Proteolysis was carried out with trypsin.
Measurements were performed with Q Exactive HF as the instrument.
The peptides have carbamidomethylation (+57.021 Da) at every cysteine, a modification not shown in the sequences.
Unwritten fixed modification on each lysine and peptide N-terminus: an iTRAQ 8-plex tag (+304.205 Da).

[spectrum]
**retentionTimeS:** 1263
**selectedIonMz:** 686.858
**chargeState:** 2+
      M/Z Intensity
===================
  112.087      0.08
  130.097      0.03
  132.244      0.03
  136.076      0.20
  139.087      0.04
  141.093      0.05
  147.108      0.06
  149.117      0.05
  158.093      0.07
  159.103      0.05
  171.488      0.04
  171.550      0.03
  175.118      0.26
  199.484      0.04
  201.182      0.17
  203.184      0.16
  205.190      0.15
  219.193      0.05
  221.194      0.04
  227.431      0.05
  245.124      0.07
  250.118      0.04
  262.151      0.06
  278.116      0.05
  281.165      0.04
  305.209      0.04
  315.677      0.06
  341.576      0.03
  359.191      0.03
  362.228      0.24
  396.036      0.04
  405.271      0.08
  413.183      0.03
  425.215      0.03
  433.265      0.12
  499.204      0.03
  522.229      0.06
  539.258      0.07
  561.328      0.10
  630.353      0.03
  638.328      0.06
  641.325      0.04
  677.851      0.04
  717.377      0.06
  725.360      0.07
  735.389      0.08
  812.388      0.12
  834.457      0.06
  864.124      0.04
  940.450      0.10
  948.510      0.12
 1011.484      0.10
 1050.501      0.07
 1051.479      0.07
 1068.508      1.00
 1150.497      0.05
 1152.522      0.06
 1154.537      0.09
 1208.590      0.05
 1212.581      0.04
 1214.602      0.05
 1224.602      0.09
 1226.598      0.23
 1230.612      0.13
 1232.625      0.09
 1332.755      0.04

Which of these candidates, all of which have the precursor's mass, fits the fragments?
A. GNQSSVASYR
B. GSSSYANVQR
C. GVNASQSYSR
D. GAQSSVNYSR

D, namely GAQSSVNYSR. The number of matched b and y ions is 5 for A, 3 for B, 6 for C and 15 for D.

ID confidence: 99%
Annotated peaks:
175.118 → y1
262.151 → y2
425.215 → y3
539.258 → y4
638.328 → y5
725.360 → y6
812.388 → y7
940.450 → y8
1011.484 → y9
362.228 → b1
433.265 → b2
561.328 → b3
735.389 → b5
834.457 → b6
948.510 → b7
158.093 → y1-NH3
245.124 → y2-NH3
522.229 → y4-NH3
630.353 → b4-H2O
717.377 → b5-H2O
405.271 → a2
677.851 → parent-H2O++
112.087 → immonium R-NH3
136.076 → immonium Y